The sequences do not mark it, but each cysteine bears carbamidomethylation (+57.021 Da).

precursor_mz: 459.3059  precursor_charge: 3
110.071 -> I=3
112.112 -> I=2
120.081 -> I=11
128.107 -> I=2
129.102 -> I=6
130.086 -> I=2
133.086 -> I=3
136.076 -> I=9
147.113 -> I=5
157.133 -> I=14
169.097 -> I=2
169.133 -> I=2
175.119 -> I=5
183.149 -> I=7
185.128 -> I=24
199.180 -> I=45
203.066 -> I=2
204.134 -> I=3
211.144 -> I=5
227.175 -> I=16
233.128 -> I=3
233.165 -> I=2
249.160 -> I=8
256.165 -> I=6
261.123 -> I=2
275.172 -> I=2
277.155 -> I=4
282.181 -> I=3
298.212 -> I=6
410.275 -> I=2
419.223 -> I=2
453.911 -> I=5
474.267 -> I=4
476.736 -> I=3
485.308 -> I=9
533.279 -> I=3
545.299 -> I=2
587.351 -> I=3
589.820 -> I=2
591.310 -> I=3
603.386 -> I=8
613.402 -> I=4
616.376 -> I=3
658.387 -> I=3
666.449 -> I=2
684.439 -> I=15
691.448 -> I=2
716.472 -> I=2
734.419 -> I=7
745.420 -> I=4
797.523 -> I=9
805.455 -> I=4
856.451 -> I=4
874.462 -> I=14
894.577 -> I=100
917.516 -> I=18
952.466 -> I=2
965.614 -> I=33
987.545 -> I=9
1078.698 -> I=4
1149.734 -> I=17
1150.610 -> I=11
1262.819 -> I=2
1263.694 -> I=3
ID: LLALAPIAKPLAGK [0.50]; alternatively LLAIAPIAKPLAGK [0.50]
The sequence fits with Ile and with Leu.
Neutral mass: 1374.896 Da
What each peak is under the best match:
* 894.577 = y9
* 199.180 = a2
* 965.614 = y10
* 185.128 = int LA
* 1149.734 = y12
* 227.175 = b2
* 684.439 = y7
* 157.133 = int LA-CO
* 485.308 = y5
* 797.523 = y8
* 183.149 = int PI-CO
* 298.212 = b3
* 129.102 = y1-H2O
* 256.165 = int ALA
* 211.144 = int PI
* 147.113 = y1
* 613.402 = y6
* 1078.698 = y11
* 282.181 = int LAP
* 204.134 = y2
* 1262.819 = y13
* 130.086 = y1-NH3
* 169.097 = int AP
* 410.275 = int PIAK
* 275.172 = y3

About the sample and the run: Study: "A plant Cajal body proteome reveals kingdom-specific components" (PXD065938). The sample is from Nicotiana benthamiana. Conditions of this sample: material: leaf nuclear fractions and isolated Cajal bodies; extract: fluorescence-activated sorted nuclei and particles, crosslink reversed; method: label-free, Orbitrap Exploris 480, top20 HCD; pooled peak list. The digest was prepared with trypsin. Where isotope peaks gave a fragment's charge, it was converted to its singly charged m/z.